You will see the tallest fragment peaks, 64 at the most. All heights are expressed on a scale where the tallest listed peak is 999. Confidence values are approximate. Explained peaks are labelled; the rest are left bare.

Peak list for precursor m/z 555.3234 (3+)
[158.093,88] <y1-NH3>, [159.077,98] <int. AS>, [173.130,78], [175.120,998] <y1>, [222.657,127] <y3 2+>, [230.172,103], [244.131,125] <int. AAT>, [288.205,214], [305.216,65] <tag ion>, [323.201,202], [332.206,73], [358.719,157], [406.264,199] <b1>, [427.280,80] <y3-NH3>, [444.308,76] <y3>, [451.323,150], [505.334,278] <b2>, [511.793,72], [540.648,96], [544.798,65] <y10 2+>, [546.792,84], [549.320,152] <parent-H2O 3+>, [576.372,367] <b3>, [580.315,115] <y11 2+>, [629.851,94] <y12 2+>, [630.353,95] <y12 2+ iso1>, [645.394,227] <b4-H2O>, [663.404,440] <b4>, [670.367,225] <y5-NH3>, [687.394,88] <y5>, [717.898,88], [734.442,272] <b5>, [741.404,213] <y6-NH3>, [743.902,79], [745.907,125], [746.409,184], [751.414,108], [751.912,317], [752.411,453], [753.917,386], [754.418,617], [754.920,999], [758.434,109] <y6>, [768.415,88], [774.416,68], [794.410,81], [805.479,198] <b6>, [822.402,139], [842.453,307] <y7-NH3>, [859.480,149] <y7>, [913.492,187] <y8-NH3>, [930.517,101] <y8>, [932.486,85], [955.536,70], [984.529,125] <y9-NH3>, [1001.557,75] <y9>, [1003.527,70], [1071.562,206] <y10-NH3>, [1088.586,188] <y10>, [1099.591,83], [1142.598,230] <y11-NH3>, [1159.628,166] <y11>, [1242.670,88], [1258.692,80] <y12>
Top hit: [TMTpro]-TVASAATANEIRR (prob. 0.99)
Monoisotopic mass: 1662.9338 Da | Precursor mass error: +8.8 ppm | Matched intensity: 55% | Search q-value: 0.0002 | Order not shown by the fragments: N9-E10, I11-R12

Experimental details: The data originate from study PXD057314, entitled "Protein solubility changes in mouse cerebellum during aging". Sample from Mus musculus. The sample: run type: fraction series; material: cerebellum; fraction: 54. Proteins were digested with trypsin. How were the spectra acquired? On Orbitrap Exploris 480, using HCD.